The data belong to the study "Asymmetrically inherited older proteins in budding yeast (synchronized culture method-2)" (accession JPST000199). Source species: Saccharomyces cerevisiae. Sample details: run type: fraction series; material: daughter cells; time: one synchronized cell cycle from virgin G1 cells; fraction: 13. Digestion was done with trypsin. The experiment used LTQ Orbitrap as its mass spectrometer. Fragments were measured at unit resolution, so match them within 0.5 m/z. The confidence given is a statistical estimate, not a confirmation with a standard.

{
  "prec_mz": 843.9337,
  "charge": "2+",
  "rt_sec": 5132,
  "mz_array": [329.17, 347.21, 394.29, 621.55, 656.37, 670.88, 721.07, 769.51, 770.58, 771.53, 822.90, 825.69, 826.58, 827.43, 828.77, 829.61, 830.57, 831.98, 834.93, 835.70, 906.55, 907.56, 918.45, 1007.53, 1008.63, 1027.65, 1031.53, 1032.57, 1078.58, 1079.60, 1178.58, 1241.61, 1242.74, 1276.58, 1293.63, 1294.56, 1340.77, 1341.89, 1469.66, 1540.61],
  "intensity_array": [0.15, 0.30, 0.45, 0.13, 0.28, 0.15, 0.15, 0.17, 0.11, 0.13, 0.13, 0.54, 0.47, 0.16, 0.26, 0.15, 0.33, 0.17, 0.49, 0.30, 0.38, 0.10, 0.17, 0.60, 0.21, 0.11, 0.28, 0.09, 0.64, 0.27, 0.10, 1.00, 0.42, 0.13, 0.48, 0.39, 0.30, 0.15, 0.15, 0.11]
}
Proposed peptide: C(cam)SVVYATHIFDGLAK(+6)
Confidence: near certain
Modified residues: carbamidomethylation on C1 and a heavy SILAC label on K15 | Explained intensity: 69% | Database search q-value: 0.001 | From protein: CCR4-associated factor 16 (CAF16, P43569) | Position in protein: 200-214 | Organism: Saccharomyces cerevisiae | Measured neutral mass: 1685.853 Da
Annotated peaks:
m/z 329.17: b(3)-H2O
m/z 347.21: b(3)
m/z 394.29: y(4)
m/z 621.55: y(11)++
m/z 656.37: y(6)
m/z 670.88: y(12)++
m/z 769.51: y(7)
m/z 834.93: prec-H2O++
m/z 906.55: y(8)
m/z 907.56: y(8) isotope
m/z 918.45: b(8)
m/z 1007.53: y(9)
m/z 1008.63: y(9) isotope
m/z 1031.53: b(9)
m/z 1032.57: b(9) isotope
m/z 1078.58: y(10)
m/z 1079.60: y(10) isotope
m/z 1178.58: b(10)
m/z 1241.61: y(11)
m/z 1242.74: y(11) isotope
m/z 1293.63: b(11)
m/z 1294.56: b(11) isotope
m/z 1340.77: y(12)
m/z 1341.89: y(12) isotope